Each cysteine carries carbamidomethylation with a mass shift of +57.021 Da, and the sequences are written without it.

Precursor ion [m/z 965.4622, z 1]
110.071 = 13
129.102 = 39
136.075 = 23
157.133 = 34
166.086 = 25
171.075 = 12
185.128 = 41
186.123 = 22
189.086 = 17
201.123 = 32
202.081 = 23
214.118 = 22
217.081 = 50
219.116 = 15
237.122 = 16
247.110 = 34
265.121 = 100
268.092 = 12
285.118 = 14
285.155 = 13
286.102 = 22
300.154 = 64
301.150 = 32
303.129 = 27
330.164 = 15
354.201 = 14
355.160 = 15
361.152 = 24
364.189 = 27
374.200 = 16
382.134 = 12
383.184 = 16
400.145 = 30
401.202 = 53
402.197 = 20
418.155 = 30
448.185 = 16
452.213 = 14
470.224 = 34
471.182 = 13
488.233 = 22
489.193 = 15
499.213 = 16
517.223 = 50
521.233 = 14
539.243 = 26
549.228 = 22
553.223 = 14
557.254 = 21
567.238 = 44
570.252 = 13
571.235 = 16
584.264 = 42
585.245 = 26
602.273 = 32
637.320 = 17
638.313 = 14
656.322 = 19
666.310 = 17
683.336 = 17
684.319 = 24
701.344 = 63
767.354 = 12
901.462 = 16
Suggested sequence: ALDTSNVM(ox)V
Certainty: very strong, 99%
Modified residues: oxidation on M8 | Error: +1.4 ppm | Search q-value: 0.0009 | From protein: Inverted formin-2 (INF2, Q27J81) | Position in protein: 131-139 | Precursor neutral mass: 964.455 Da | Residues whose order the peaks leave open: A1-L2, M8-V9
Interpreted peaks: {"265.121": "y2", "364.189": "y3", "666.310": "y6", "185.128": "b2", "300.154": "b3", "401.202": "b4", "488.233": "b5", "602.273": "b6", "701.344": "b7", "201.123": "y2-64", "247.110": "y2-18", "470.224": "b5-18", "584.264": "b6-18", "585.245": "b6-17", "683.336": "b7-18", "684.319": "b7-17", "157.133": "a2", "901.462": "precursor-64", "285.118": "int(TSN-18)", "301.150": "int(SNV)", "303.129": "int(TSN)", "330.164": "int(LDT)", "361.152": "int(NVM(ox))", "402.197": "int(TSNV)", "418.155": "int(DTSN)", "448.185": "int(SNVM(ox))"}

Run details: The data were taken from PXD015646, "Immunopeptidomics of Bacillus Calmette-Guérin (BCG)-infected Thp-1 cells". Sample conditions: organism: Homo sapiens infected with Mycobacterium bovis BCG; strain: THP-1; material: macrophage-like cells (PMA-differentiated); treatment: infection with BCG-GFP; extract: HLA class I-bound peptides (W6/32 immunoprecipitation); fraction: pooled even HPLC fractions. Peptides analyzed as is, no protease digest. The experiment used Orbitrap Fusion Lumos as its mass spectrometer.